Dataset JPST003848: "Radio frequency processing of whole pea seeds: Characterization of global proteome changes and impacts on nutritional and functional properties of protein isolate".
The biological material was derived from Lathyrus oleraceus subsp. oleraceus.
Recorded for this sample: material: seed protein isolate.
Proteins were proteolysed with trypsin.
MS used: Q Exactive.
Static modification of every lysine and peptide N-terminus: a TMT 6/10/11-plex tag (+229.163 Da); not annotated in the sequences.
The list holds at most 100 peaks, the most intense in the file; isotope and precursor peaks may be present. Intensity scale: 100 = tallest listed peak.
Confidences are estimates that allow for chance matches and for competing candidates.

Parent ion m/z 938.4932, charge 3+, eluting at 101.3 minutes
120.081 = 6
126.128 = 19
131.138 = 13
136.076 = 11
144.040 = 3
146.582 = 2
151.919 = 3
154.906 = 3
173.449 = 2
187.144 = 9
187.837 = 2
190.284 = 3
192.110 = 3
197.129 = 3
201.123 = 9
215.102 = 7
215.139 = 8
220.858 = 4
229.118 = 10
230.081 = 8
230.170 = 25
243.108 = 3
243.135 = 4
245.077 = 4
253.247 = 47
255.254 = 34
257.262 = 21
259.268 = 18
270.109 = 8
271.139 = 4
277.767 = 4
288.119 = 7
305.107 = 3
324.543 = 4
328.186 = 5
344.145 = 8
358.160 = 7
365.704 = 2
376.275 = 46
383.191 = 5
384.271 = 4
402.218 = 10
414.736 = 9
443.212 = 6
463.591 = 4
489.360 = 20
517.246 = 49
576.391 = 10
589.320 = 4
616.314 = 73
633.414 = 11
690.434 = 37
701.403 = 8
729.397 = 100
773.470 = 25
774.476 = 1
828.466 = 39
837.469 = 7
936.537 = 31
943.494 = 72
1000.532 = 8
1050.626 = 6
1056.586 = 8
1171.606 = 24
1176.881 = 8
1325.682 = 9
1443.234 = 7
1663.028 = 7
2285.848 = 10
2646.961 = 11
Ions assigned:
reporter: 126.128
reporter: 131.138
imm. Y: 136.076
int TL-CO: 187.144
int TL-H2O: 197.129
int SL: 201.123
int DV: 215.102
int TL: 215.139
int DL: 229.118
whole tag: 230.170
int LE: 243.135
int ED: 245.077
int DAT-H2O: 270.109
int DAT: 288.119
int DVI: 328.186
int DLD: 344.145
int LED: 358.160
y1: 376.275
b2: 402.218
int DDVI: 443.212
y2: 489.360
b3: 517.246
y3: 576.391
b4: 616.314
y4: 633.414
y5: 690.434
a5: 701.403
b5: 729.397
y6-CH4SO: 773.470
y6-CH4SO M+1: 774.476
b6: 828.466
y6: 837.469
y7-CH4SO: 936.537
b7: 943.494
y7: 1000.532
b8: 1056.586
b9: 1171.606
b11-H2O: 1325.682
Top candidate: GDDVIVDLDATLEDLYM(+15.99)GGSLK
Conf.: near certain
Share of listed intensity explained: 75%; Organism: Pisum sativum; Stretches of unproven order: G1-D2, A10-L15